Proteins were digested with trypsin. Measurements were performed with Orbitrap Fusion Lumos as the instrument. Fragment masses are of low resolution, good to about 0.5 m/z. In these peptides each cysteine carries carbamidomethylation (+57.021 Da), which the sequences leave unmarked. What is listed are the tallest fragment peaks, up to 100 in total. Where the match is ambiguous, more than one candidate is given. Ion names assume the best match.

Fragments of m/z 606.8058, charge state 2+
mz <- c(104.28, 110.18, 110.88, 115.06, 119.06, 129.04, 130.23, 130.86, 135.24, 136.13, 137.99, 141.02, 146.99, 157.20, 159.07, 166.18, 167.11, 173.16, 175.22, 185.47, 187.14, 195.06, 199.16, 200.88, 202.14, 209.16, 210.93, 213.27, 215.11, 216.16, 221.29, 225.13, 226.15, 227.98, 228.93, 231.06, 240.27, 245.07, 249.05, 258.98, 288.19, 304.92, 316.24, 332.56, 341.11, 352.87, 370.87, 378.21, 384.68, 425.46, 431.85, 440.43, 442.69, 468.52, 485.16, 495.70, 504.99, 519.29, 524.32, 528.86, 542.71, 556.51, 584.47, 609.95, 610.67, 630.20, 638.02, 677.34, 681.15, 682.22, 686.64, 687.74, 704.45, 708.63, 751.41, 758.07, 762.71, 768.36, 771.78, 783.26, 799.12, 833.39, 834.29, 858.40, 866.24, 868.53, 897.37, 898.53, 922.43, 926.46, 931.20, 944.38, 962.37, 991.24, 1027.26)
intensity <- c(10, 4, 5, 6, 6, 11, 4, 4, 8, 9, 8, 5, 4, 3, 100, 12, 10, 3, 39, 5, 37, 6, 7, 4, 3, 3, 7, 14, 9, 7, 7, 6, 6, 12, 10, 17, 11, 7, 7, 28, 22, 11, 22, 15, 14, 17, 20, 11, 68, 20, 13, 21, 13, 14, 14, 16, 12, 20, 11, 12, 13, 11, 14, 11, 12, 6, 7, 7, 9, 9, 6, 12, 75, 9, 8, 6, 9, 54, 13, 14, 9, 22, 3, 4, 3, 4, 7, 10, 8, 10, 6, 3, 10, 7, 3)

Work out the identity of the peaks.
175.22	y1
425.46	y3
768.36	y6
384.68	y6²⁺
187.14	b2
316.24	b3
157.20	y1-H2O
751.41	y6-NH3
159.07	a2
288.19	y2 or a3
524.32	y4 or b5-H2O
110.18	Imm-H

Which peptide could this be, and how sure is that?
SVEEPM(ox)VHLR (confident)

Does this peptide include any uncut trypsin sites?
Missed cleavages: none.

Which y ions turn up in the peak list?
y1, y3 and y6.

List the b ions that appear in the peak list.
b2 and b3.

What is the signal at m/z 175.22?
You are looking at y1 at m/z 175.22, which corresponds to the last residue (R), charge 1+.